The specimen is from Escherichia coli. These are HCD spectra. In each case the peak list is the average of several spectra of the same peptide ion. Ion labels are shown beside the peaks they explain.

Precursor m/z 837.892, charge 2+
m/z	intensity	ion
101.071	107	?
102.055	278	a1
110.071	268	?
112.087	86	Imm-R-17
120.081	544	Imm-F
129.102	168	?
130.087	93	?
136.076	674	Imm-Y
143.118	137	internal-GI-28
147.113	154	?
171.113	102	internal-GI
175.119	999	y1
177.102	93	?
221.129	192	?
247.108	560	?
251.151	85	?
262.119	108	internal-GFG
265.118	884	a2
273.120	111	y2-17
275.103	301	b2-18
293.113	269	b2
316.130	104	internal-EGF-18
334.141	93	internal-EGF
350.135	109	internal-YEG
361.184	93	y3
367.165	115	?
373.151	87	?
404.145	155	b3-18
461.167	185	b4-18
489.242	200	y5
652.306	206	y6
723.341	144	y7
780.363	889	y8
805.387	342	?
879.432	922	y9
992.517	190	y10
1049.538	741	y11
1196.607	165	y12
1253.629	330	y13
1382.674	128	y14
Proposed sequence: EYEGFGIVGAYGAADR
Confidence: 0.99
PTMs: none
Chemical formula: C75H107N19O25
Bonds covered: 12 of 15
Source protein: Outer membrane porin F (ompF, P02931)
Taxon: Escherichia coli
Order taken from the database: E1-Y2, G12-A13, A14-D15